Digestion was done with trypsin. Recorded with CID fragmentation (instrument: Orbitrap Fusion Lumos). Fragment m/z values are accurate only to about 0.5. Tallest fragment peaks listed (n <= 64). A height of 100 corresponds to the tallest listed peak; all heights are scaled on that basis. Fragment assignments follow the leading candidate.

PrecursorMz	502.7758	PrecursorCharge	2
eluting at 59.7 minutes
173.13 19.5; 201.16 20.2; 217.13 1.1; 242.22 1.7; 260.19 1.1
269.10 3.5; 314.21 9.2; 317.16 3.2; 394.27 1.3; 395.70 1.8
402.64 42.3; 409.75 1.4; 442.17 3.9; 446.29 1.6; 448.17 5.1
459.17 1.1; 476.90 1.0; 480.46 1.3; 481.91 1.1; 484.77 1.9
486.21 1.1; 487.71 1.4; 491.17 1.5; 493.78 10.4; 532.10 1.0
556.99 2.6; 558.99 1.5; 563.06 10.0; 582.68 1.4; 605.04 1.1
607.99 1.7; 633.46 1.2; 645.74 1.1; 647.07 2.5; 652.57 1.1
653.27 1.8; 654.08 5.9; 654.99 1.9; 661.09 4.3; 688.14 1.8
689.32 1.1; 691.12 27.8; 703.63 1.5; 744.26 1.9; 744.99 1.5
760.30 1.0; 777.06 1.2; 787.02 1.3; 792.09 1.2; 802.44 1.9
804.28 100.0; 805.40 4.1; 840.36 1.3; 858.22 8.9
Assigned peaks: 317.16 (y3 +GIK) | 448.17 (y4 +M) | 563.06 (y5 +D) | 691.12 (y6 +Q) | 804.28 (y7 +L) | 402.64 (y7^2+) | 201.16 (b2 +SI) | 314.21 (b3 +L) | 442.17 (b4 +Q) | 556.99 (b5 +D) | 858.22 (b8 +MGI) | 173.13 (a2) | 493.78 (prec-18^2+) | 805.40 (y7 13C)
Suggested sequence: SILQDMGIK (very high, 99%)
Chemical formula: C43H77N11O14S
Error: -0.2 ppm
Backbone bonds with an ion: 6 of 8
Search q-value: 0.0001
Source protein: Serpin B12 (Serpinb12, Q9D7P9)
Organism: Mus musculus
Residues whose order the peaks leave open: S1-I2, G7-I8